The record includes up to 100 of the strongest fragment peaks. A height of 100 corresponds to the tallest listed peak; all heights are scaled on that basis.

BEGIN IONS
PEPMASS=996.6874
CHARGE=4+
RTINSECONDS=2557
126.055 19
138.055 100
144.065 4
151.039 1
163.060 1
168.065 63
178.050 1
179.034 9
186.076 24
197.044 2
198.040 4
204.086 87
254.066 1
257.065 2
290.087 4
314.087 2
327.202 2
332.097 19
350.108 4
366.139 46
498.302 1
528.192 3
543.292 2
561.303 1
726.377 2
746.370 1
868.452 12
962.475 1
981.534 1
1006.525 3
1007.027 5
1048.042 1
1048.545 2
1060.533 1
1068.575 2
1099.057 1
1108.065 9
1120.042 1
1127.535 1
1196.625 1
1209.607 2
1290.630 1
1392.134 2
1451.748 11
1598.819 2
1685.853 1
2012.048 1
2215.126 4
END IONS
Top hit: VNLSFPSAQSLPASDTHLK plus an N-glycan near 1972 Da; its composition is open
Confidence: 0.90
Peak labels: 138.055 = ox HexNAc fragment | 144.065 = ox HexNAc fragment | 168.065 = ox HexNAc-2H2O | 186.076 = ox HexNAc-H2O | 204.086 = ox HexNAc | 327.202 = b3 | 366.139 = ox HexHexNAc | 498.302 = y4 | 528.192 = ox Hex2HexNAc | 543.292 = b5-H2O | 561.303 = b5 | 726.377 = y14²⁺ | 868.452 = y8 | 981.534 = y9 | 1006.525 = Y0²⁺ | 1007.027 = Y0²⁺+i | 1068.575 = y10 | 1108.065 = Y1²⁺ | 1196.625 = y11 | 1209.607 = Y2²⁺ | 1290.630 = Y3²⁺ | 1451.748 = y14 | 1598.819 = y15 | 1685.853 = y16 | 2012.048 = Y0 | 2215.126 = Y1

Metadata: Organism: Mus musculus. Conditions of this sample: material: blood plasma. Protease used: trypsin. Method used for fragmentation: HCD.